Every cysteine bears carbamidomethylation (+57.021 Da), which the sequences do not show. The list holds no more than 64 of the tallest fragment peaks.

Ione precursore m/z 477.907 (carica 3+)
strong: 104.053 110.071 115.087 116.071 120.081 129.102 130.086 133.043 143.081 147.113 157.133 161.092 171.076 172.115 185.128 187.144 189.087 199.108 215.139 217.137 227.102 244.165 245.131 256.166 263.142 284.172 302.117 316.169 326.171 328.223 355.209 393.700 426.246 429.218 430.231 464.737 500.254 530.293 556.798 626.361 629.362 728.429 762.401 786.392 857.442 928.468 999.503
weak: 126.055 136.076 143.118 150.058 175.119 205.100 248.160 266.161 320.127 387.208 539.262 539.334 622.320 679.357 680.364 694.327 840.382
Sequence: STMIAAACSLAAHK (99%)
Formula: C59H102N18O19S2 | Matched intensity: 42% | Bonds covered: 12 of 13 | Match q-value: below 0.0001 | Species: Nezara viridula
Peak identities: y1 147.113 | y2 284.172 | y3 355.209 | y4 426.246 | y5 539.334 | y6 626.361 | y7 786.392 | y7++ 393.700 | y8++ 429.218 | y9 928.468 | y9++ 464.737 | y10 999.503 | y10++ 500.254 | y11++ 556.798 | y12++ 622.320 | b2 189.087 | b3 320.127 | y1-H2O 129.102 | y1-NH3 130.086 | y2-H2O 266.161 | b2-H2O 171.076 | b3-H2O 302.117 | a2 161.092 | internal-IAA 256.166 | internal-MIA 316.169 | internal-MIAA 387.208 | imm(M) 104.053 | imm(H) 110.071 | imm(C(cam)) 133.043

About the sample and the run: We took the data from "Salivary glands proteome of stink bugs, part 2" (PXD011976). The sample derives from Nezara viridula. Sample details: material: salivary glands; sex and stage: mature female; extract: soluble protein extract, trypsin digest. Peptides were produced with trypsin as the protease. Instrument | Q Exactive Plus.